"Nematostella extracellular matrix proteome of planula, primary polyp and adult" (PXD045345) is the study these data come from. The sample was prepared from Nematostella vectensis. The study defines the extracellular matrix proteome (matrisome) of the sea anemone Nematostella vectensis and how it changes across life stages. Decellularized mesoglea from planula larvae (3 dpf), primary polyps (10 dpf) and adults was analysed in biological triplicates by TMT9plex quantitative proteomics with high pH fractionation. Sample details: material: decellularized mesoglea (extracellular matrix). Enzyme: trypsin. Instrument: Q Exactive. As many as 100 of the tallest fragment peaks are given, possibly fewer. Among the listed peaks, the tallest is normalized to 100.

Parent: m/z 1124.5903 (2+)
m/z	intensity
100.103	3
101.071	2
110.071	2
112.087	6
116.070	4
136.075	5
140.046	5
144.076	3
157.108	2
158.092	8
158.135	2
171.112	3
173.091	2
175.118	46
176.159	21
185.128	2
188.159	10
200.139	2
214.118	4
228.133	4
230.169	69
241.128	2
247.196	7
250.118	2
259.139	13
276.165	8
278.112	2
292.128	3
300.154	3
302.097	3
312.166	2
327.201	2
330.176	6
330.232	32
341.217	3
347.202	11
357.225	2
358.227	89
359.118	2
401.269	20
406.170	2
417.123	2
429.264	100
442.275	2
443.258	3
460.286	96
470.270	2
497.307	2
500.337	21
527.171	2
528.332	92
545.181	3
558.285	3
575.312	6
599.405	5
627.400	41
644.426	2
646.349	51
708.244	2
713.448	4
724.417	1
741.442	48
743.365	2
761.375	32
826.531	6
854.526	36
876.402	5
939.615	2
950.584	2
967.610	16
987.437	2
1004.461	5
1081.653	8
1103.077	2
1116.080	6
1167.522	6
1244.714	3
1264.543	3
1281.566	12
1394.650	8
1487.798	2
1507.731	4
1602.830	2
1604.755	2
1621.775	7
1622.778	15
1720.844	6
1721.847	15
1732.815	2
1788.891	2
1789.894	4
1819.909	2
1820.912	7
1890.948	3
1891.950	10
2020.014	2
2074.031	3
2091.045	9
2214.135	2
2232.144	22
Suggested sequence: [TMT6plex]-QAVVNLINYQDDADLATR [99%]
Modifications: a TMT 6/10/11-plex tag on the N-terminus | Monoisotopic mass: 2247.1698 Da | Bonds covered: 17 of 17 | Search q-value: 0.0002 | Source protein: Armadillo segment polarity protein (NEMVEDRAFT_v1g121854, A7SKL8) | Residues: 120-137 | Protein's organism: Nematostella vectensis | Order not fixed by the main ion series: none
Marked peaks: imm Q = 101.071; imm R-NH3 = 112.087; imm Y = 136.075; y1-H2O = 157.108; y1-NH3 = 158.092; internal AV = 171.112; internal AT = 173.091; y1 = 175.118; internal LA = 185.128; internal NL-CO = 200.139; internal VN = 214.118; internal NL = 228.133; cleaved tag = 230.169; internal NY-CO = 250.118; y2-NH3 = 259.139; y2 = 276.165; internal NY = 278.112; internal YQ = 292.128; internal ADL = 300.154; internal DDA = 302.097; internal VNL = 327.201; y3-NH3 = 330.176; a1 = 330.232; internal NLI = 341.217; y3 = 347.202; b1 = 358.227; internal QDD = 359.118; a2 = 401.269; internal NYQ = 406.170; internal DDAD = 417.123; b2 = 429.264; y4-H2O = 442.275; y4-NH3 = 443.258; y4 = 460.286; a3 = 500.337; b3 = 528.332; y5-NH3 = 558.285; y5 = 575.312; a4 = 599.405; b4 = 627.400; y6 = 646.349; a5 = 713.448; b5-NH3 = 724.417; b5 = 741.442; y7-H2O = 743.365; y7 = 761.375; a6 = 826.531; b6 = 854.526; y8 = 876.402; a7 = 939.615; b7-NH3 = 950.584; b7 = 967.610; y9-NH3 = 987.437; y9 = 1004.461; b8 = 1081.653; p-NH3++ = 1116.080; y10 = 1167.522; b9 = 1244.714; y11-NH3 = 1264.543; y11 = 1281.566; y12 = 1394.650; b11 = 1487.798; y13 = 1507.731; b12 = 1602.830; y14-NH3 = 1604.755; y14 = 1621.775; y15 = 1720.844; b14 = 1788.891; y16 = 1819.909; y17 = 1890.948